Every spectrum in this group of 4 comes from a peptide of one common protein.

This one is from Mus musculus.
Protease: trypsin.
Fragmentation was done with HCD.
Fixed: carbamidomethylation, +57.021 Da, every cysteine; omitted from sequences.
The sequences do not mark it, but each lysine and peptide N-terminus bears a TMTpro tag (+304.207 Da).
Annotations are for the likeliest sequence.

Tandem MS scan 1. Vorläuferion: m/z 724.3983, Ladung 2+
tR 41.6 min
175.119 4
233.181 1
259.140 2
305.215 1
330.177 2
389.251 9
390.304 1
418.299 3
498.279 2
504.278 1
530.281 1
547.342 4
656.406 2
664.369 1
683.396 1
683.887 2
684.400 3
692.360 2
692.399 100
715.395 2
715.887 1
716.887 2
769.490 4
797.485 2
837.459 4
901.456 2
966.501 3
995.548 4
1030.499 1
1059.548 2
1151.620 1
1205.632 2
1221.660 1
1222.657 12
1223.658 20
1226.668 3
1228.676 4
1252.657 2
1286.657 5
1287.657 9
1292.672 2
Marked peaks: 175.119: y1 +R; 389.251: y3 +LT; 504.278: y4 +D; 901.456: y7 +HIM[Oxidation]; 1030.499: y8 +E; 418.299: b1 +L; 547.342: b2 +E; 684.400: b3 +H; 797.485: b4 +I; 1059.548: b6 +M[Oxidation]D; 530.281: b6++; 259.140: y2-NH3; 837.459: y7-CH4SO; 966.501: y8-CH4SO; 995.548: b6-CH4SO; 390.304: a1; 656.406: a3; 769.490: a4; 692.399: parent-CH4SO++; 715.395: parent-H2O++; 715.887: parent-NH3++; 305.215: whole tag
Suggested sequence: LEHIM[Oxidation]DLTR - 0.99

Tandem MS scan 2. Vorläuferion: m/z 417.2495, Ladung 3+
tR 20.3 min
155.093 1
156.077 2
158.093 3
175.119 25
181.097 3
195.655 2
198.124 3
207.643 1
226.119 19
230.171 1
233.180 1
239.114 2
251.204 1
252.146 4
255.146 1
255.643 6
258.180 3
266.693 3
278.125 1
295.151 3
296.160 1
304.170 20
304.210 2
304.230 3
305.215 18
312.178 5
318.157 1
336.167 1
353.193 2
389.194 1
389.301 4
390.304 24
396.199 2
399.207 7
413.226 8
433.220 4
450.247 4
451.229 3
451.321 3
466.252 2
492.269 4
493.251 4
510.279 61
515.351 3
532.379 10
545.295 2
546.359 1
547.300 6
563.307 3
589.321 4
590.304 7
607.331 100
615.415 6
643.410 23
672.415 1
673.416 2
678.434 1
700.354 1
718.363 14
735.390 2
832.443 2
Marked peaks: 175.119: y1 +R; 312.178: y2 +H; 413.226: y3 +T; 510.279: y4 +P; 255.643: y4++; 607.331: y5 +P; 304.170: y5++; 735.390: y6 +Q; 832.443: y7 +P; 515.351: b2 +LP; 643.410: b3 +Q; 158.093: y1-NH3; 295.151: y2-NH3; 396.199: y3-NH3; 492.269: y4-H2O; 493.251: y4-NH3; 589.321: y5-H2O; 590.304: y5-NH3; 718.363: y6-NH3; 390.304: a1; 615.415: a3; 198.124: internal PQ-CO; 226.119: internal PQ; 239.114: internal TH; 296.160: internal PPT; 318.157: internal PTH-H2O; 336.167: internal PTH; 433.220: internal PPTH; 305.215: whole tag
Suggested sequence: LPQPPTHR - 0.99

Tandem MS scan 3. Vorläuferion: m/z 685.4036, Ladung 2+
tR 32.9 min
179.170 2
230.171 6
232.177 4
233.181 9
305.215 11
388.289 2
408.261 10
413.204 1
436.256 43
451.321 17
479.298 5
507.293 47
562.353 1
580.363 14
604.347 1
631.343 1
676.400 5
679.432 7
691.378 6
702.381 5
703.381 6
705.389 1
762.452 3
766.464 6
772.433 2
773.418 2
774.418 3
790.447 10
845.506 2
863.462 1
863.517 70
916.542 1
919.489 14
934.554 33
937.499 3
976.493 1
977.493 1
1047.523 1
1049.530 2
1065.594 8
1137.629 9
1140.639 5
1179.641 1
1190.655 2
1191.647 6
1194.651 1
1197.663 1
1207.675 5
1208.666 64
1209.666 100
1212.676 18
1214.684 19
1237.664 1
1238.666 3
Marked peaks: 451.321: y1 +K; 580.363: y2 +E; 679.432: y3 +V; 766.464: y4 +S; 863.517: y5 +P; 934.554: y6 +A; 436.256: b1 +M; 507.293: b2 +A; 604.347: b3 +P; 691.378: b4 +S; 790.447: b5 +V; 919.489: b6 +E; 562.353: y2-H2O; 845.506: y5-H2O; 916.542: y6-H2O; 772.433: b5-H2O; 408.261: a1; 479.298: a2; 762.452: a5; 676.400: parent-H2O++; 413.204: internal PSVE; 305.215: whole tag
Suggested sequence: MAPSVEK - 0.99

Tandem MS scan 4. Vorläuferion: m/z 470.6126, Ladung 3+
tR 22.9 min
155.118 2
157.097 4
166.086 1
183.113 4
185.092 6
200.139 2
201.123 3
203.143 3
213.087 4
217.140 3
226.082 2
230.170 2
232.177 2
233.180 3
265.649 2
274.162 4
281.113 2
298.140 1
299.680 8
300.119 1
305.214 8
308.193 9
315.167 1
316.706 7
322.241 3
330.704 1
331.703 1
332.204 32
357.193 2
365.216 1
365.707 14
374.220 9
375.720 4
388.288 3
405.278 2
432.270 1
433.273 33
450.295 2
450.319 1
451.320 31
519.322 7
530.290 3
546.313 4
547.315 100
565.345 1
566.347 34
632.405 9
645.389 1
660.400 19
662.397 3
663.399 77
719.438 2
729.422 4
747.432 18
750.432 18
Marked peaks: 451.320: y1 +K; 566.347: y2 +D; 663.399: y3 +P; 332.204: y3++; 750.432: y4 +S; 375.720: y4++; 433.273: b1 +Q; 547.315: b2 +N; 660.400: b3 +I; 747.432: b4 +S; 645.389: y3-H2O; 530.290: b2-NH3; 729.422: b4-H2O; 405.278: a1; 519.322: a2; 632.405: a3; 719.438: a4; 157.097: internal SP-CO; 183.113: internal IS-H2O; 185.092: internal SP; 201.123: internal IS; 213.087: internal PD; 300.119: internal SPD; 315.167: internal NIS; 305.214: whole tag
Suggested sequence: QNISPDK - 0.99

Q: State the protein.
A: Cytoplasmic dynein 1 heavy chain 1 (Dync1h1, Q9JHU4).